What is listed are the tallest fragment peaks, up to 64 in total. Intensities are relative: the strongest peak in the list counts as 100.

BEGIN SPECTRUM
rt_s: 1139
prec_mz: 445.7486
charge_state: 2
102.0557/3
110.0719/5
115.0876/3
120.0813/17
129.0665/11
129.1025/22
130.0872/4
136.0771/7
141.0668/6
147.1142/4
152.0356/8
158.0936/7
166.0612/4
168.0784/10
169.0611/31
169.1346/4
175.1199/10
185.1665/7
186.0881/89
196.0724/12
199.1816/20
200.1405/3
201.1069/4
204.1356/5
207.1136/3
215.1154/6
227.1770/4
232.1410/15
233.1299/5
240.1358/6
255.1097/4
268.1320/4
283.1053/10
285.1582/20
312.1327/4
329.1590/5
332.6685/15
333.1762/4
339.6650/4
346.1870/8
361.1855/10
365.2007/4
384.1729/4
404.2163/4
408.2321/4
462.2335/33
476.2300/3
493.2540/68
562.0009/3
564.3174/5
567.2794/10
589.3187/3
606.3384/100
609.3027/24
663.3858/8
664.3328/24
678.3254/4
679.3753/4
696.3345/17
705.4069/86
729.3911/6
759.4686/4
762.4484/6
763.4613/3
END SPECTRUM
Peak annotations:
ion	m/z
y1 +R	175.1199
y2 +G	232.1410
y3 +N	346.1870
y4 +F	493.2540
y5 +L	606.3384
y6 +V	705.4069
b2 +GQ	186.0881
b3 +V	285.1582
y2-NH3	215.1154
y3-NH3	329.1590
y4-NH3	476.2300
b2-H2O	168.0784
b2-NH3	169.0611
b3-NH3	268.1320
a2	158.0936
imm. F	120.0813
Top candidate: GQVLFNGR (confident, 99%)
Calculated monoisotopic mass: 889.4770 Da
Mass error: +6.3 ppm
Explained intensity: 56%
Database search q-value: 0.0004

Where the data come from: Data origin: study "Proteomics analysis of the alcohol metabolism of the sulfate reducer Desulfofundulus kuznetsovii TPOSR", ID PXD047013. The sample analysed here came from Desulfofundulus sp. TPOSR. Recorded for this sample: strain: TPOSR (DSM 110707); genome: GCF_011393055.1; material: cells; treatment: lactate (20 mM) as electron donor; time: mid-exponential phase. The protease here was trypsin. Measured on Orbitrap Exploris 480 (HCD).